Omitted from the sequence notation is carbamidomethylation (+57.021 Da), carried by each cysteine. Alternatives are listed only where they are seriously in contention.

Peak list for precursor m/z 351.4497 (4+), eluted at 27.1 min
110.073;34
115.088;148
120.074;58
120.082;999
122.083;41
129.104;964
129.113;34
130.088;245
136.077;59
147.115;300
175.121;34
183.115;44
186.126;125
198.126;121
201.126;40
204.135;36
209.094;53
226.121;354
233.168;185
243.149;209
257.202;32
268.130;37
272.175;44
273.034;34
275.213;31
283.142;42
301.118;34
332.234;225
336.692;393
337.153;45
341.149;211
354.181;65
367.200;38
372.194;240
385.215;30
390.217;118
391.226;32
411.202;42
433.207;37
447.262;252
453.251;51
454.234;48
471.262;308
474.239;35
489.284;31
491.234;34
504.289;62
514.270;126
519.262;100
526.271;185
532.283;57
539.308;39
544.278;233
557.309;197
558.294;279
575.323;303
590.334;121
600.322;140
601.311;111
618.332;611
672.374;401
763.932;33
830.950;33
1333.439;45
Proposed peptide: NKEVFIPQDGKK
Probability: 99%
Elemental formula: C63H103N17O19
Mass error: +5.7 ppm
Share of listed intensity explained: 78%
Species: Homo sapiens
Stretches of unproven order: N1-K2
Peaks accounted for: immonium F at 120.082 | y_1-H2O at 129.104 | y_1-NH3 at 130.088 | y_1 at 147.115 | int GK at 186.126 | b_2-NH3 at 226.121 | b_2 at 243.149 | y_2-H2O at 257.202 | y_2 at 275.213 | int QDG at 301.118 | y_3 at 332.234 | y_6++ at 336.692 | int PQD at 341.149 | b_3-H2O at 354.181 | b_3 at 372.194 | y_4 at 447.262 | b_4-H2O at 453.251 | b_4-NH3 at 454.234 | b_4 at 471.262 | int KEVF at 504.289 | int PQDGK at 526.271 | y_5-H2O at 557.309 | y_5-NH3 at 558.294 | y_5 at 575.323 | a_5 at 590.334 | b_5-H2O at 600.322 | b_5-NH3 at 601.311 | b_5 at 618.332 | y_6 at 672.374

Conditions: The sample material stems from Homo sapiens. The protease used was trypsin. Tandem mass spectra were obtained by HCD.